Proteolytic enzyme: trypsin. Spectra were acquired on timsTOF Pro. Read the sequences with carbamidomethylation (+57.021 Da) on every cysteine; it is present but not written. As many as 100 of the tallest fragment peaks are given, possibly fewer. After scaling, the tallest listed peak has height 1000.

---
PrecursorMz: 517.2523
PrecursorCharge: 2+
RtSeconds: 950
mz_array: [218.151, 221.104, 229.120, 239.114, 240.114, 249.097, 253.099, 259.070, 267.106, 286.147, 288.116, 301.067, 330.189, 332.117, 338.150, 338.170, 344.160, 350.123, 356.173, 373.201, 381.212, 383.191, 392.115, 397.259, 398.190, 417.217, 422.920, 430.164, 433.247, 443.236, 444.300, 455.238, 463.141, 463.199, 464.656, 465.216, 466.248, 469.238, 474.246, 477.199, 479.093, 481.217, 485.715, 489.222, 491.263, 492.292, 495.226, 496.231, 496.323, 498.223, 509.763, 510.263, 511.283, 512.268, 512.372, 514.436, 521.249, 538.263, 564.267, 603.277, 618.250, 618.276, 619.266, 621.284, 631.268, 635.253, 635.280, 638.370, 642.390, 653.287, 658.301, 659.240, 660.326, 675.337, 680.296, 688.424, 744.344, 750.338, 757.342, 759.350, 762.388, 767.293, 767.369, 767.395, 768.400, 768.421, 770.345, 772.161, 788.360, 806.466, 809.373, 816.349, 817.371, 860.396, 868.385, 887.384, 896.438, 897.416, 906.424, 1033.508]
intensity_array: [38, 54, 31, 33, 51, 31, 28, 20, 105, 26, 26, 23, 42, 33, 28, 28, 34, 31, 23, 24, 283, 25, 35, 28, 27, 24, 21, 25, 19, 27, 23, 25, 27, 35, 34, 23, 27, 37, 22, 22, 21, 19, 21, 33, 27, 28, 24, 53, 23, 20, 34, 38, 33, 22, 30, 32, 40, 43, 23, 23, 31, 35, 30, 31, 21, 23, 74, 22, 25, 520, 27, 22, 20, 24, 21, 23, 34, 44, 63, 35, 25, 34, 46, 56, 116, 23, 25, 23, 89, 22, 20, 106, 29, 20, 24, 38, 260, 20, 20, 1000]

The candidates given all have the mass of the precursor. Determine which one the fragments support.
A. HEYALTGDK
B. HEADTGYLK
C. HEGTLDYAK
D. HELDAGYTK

The answer is C.

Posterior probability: 99%
Peak identities:
218.151	y2
381.212	y3
496.231	y4
767.395	y7
896.438	y8
267.106	b2
538.263	b5
653.287	b6
816.349	b7
887.384	b8
240.114	y4-NH3^2+
249.097	b2-H2O
635.280	b6-H2O
239.114	a2
510.263	a5
788.360	a7
288.116	int EGT